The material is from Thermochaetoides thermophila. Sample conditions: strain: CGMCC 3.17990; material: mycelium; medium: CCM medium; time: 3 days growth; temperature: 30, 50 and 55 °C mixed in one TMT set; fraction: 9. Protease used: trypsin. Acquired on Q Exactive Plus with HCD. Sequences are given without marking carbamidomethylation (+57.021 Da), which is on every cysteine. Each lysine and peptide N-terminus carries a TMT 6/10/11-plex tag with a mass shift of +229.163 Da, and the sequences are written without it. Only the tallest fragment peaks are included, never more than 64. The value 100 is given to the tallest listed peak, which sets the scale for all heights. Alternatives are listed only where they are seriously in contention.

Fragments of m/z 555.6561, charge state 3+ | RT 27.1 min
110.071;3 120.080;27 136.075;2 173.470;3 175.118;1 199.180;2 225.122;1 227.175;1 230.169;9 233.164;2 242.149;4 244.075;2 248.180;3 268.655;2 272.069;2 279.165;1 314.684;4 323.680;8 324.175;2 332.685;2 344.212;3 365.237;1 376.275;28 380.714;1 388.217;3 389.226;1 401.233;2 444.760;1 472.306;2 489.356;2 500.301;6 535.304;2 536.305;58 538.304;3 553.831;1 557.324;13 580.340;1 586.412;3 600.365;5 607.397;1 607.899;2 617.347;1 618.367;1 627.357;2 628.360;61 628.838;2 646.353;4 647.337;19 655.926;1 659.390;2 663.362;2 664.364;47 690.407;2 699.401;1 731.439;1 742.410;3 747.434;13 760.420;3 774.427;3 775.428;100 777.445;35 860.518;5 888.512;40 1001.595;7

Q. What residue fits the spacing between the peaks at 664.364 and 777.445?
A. The residue mass of leucine or isoleucine (L/I) is 113.084, which matches the gap of 113.081.

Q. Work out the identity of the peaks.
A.
  376.275 y1 +K
  536.305 y2 +C
  268.655 y2²⁺
  664.364 y3 +Q
  332.685 y3²⁺
  777.445 y4 +L
  389.226 y4²⁺
  344.212 b1 +N
  401.233 b2 +G
  500.301 b3 +V
  557.324 b4 +G
  628.360 b5 +A
  775.428 b6 +F
  888.512 b7 +I
  1001.595 b8 +L
  646.353 y3-H2O
  647.337 y3-NH3
  324.175 y3-NH3²⁺
  760.420 y4-NH3
  380.714 y4-NH3²⁺
  472.306 a3
  600.365 a5
  747.434 a6
  860.518 a7
  199.180 internal IL-CO
  227.175 internal IL
  242.149 internal LQ
  120.080 F immonium
  230.169 whole tag

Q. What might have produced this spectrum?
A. NGVGAFILQCK
Conf.: 99%

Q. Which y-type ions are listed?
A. y1, y2, y3 and y4.

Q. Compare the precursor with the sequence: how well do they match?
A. Against the calculated m/z of 555.6568, the error is -1.2 ppm.

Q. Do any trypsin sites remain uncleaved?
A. No missed cleavages.